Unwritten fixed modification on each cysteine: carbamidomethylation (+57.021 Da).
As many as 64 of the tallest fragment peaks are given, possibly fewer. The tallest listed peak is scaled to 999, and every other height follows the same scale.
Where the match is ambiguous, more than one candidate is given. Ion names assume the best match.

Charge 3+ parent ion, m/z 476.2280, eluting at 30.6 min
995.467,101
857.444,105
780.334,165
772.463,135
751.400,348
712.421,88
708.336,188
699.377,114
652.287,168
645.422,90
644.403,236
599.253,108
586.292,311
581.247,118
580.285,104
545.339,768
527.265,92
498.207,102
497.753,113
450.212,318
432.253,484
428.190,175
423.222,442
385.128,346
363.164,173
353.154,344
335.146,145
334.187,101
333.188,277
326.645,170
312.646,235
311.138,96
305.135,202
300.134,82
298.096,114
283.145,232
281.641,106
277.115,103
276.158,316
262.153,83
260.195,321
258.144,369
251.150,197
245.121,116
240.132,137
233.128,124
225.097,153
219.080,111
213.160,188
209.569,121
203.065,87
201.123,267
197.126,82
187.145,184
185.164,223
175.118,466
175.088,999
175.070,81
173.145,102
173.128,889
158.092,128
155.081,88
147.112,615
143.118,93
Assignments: 147.112 is y1 +K, 276.158 is y2 +E, 423.222 is y3 +F, 586.292 is y4 +Y, 699.377 is y5 +L, 385.128 is b3 +SCH, 498.207 is b4 +L, 599.253 is b5 +T, 300.134 is b5^2, 258.144 is y2-H2O, 581.247 is b5-H2O
Potential peptides:
* SCHLTELYFEK: confident, 99%
Mods: only the fixed ones; Monoisotopic mass: 1425.6599 Da; Error: +1.6 ppm; Explained intensity: 21%; Cleavages seen: 8 of 10; Protein: Prostatic acid phosphatase (ACP3, P15309); Residues whose order the peaks leave open: S1-H3

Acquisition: Species of origin: Homo sapiens. Experimental condition: material: seminal plasma; clinical group: healthy normozoospermic fertile. Digestion was done with trypsin. The mass spectrometer was Q Exactive HF.